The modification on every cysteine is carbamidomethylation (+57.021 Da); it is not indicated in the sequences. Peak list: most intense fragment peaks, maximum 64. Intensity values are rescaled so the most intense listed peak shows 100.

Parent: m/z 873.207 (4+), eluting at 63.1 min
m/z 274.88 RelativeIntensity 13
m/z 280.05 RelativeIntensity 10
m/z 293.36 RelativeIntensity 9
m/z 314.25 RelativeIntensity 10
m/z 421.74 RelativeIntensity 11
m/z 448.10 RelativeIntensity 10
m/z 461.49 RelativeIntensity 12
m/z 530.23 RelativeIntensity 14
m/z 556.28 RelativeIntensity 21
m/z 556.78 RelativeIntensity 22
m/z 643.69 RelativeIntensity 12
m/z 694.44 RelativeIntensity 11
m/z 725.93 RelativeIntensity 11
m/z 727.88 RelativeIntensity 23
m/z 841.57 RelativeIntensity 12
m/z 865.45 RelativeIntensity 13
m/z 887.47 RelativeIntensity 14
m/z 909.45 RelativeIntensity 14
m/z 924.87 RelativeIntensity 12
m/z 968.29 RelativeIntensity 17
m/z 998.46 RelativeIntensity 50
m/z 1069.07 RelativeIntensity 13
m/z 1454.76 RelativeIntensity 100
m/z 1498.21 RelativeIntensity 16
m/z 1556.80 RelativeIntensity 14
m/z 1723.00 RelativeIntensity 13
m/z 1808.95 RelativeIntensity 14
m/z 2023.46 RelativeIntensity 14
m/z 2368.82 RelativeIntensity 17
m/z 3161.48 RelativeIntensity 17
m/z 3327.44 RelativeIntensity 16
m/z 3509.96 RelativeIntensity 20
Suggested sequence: (carb)-TNDRPSIGNLAGANSLLNALPEEVIQHTFNLK, speculative
Observed mass: 3488.799 Da
Peak annotations: y12 = 1454.76 | b9 = 998.46 | y12 2+ = 727.88 | b10 2+ isotope = 556.78 | b10 2+ = 556.28 | b4 = 530.23 | y7 = 887.47

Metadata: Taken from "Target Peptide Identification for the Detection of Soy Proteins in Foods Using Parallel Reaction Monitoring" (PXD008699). Sample organism: Glycine max. Experimental condition: material: seed (soy ingredient); extract: Tris-HCl urea DTT PVPP buffer, tryptic digest. Cleavage enzyme: trypsin. Peptides were fragmented with HCD and the spectra were recorded on Q Exactive.